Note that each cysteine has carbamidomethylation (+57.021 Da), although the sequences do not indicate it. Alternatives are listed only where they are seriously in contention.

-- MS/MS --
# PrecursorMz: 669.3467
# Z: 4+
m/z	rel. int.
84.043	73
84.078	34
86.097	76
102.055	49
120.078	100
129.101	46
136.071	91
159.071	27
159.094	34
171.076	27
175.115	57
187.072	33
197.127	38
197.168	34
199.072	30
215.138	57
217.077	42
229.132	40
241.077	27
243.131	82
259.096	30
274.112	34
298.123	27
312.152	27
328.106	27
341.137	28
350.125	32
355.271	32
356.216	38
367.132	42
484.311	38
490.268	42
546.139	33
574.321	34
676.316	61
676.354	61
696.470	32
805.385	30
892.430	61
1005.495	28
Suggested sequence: KLIELVEESGISELEISEGEESVR
Est. probability: 90%
Elemental formula: C114H192N28O45
Monoisotopic mass: 2673.3596 Da
Share of listed intensity explained: 22%
Backbone bonds with an ion: 7 of 23
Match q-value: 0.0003
Neutral mass: 2673.358 Da
Order not shown by the fragments: K1-I3, L5-V6, E7-E15, I16-S17, G19-E20, E21-R24
Fragment ions: 86.097 is imm(L/I); 102.055 is imm(E); 355.271 is b3+; 484.311 is b4+; 490.268 is y4+; 676.316 is y6+; 696.470 is b6+; 805.385 is y7+; 1005.495 is y9+

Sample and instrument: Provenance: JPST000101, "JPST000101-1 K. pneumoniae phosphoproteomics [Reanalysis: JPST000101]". Sample species: Klebsiella pneumoniae. Experimental condition: extract: phosphopeptide enrichment. The digesting enzyme was trypsin. MS/MS acquired on TripleTOF 5600.